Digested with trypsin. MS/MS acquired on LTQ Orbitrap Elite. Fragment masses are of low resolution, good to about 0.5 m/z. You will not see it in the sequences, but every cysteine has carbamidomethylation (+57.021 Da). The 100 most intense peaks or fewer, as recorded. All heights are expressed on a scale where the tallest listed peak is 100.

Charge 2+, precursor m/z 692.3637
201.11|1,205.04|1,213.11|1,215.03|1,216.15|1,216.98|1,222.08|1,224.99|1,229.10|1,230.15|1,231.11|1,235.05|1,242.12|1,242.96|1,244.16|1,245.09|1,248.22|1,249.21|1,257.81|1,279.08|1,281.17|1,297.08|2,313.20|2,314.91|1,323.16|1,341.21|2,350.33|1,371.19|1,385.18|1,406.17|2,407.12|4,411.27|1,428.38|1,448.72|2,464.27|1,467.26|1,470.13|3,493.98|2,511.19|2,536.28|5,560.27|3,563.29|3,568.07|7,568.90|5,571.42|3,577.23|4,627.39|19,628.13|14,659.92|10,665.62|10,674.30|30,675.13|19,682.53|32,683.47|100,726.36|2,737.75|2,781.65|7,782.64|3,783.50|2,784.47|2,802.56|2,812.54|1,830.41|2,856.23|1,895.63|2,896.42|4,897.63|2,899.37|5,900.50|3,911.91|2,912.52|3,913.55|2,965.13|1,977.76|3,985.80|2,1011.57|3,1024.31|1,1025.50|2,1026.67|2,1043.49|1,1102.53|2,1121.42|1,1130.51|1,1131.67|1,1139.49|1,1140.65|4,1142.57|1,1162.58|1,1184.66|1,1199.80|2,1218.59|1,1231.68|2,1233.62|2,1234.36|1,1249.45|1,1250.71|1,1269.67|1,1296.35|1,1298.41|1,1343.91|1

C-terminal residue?
Lysine, i.e. K.

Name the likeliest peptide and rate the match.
{"ETQEDK(+4)LEGGAAK(+4)": 0.99}

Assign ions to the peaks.
mz,ion
407.12,y5
470.13,b4-18
536.28,y6
577.23,y11(2+)
628.13,y12(2+)
683.47,p-18(2+)
781.65,y8
782.64,y8 M+1
896.42,y9
1233.62,b12

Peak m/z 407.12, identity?
The ion observed at m/z 407.12 is y5. It represents the last 5 residues (GGAAK), charge 1+.

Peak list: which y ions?
y5, y6, y8, y9, y11 and y12.

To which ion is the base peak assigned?
m/z 683.47 represents p-18(2+), namely the whole peptide after loss of water.

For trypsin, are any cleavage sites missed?
No, none.